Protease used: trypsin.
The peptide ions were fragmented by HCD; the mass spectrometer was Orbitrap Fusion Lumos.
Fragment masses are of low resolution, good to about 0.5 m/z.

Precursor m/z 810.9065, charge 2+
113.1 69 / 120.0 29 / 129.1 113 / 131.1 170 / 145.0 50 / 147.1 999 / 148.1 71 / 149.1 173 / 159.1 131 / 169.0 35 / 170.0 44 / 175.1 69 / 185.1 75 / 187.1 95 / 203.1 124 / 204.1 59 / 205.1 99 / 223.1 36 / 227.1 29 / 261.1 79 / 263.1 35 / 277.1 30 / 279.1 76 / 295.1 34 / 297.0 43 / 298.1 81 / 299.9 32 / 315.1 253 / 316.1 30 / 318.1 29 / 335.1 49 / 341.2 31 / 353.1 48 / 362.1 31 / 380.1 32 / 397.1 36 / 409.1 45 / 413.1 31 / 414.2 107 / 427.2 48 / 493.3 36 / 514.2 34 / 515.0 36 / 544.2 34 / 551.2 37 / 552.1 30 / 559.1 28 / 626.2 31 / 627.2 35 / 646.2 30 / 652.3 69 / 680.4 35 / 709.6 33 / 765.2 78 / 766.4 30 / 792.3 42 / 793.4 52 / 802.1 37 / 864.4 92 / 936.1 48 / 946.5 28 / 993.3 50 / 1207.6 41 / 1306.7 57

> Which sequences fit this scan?
WQVLTEVLTC(+57.02)SER [99%]

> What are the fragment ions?
  175.1 y1
  297.0 b2-H2O
  298.1 b2-NH3
  315.1 b2
  397.1 b3-NH3
  414.2 b3
  551.2 y4
  652.3 y5
  864.4 y7
  1207.6 y10
  1306.7 y11